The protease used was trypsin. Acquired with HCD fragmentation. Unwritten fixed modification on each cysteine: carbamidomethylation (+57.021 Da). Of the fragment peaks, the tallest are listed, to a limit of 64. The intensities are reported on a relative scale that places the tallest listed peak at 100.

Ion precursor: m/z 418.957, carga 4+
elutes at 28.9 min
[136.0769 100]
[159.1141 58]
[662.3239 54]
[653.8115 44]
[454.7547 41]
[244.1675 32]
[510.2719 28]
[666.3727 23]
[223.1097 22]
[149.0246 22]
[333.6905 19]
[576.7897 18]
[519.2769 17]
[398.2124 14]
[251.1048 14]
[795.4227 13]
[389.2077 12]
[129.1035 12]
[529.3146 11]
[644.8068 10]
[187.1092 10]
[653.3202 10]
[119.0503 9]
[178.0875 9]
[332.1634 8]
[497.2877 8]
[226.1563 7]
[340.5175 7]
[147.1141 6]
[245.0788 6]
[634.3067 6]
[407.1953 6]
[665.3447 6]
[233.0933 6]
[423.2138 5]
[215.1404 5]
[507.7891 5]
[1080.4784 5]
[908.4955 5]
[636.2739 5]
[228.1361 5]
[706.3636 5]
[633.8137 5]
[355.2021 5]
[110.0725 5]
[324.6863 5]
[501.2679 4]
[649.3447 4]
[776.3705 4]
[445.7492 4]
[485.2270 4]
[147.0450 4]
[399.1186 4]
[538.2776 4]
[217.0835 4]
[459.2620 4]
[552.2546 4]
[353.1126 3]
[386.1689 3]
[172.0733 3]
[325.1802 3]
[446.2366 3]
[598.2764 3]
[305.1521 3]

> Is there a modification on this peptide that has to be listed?
No, none to report.

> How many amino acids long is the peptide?
It contains 14 residues.

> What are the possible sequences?
YSVGNDELEHREPK, very strong

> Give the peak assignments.
147.1141 [y1], 244.1675 [y2], 187.1092 [y3(2+)], 529.3146 [y4], 666.3727 [y5], 333.6905 [y5(2+)], 795.4227 [y6], 398.2124 [y6(2+)], 908.4955 [y7], 454.7547 [y7(2+)], 519.2769 [y8(2+)], 576.7897 [y9(2+)], 633.8137 [y10(2+)], 662.3239 [y11(2+)], 251.1048 [b2], 407.1953 [b4], 636.2739 [b6], 129.1035 [y1-18], 226.1563 [y2-18], 355.2021 [y3-18], 649.3447 [y5-17], 324.6863 [y5-18(2+)], 325.1802 [y5-17(2+)], 389.2077 [y6-18(2+)], 445.7492 [y7-18(2+)], 446.2366 [y7-17(2+)], 510.2719 [y8-18(2+)], 653.3202 [y11-18(2+)], 653.8115 [y11-17(2+)], 233.0933 [b2-18], 332.1634 [b3-18], 223.1097 [a2], 172.0733 [internal-GN], 217.0835 [internal-DE-28], 245.0788 [internal-DE], 386.1689 [internal-VGND], 423.2138 [internal-EHR], 552.2546 [internal-EHRE], 110.0725 [immonium H], 136.0769 [immonium Y]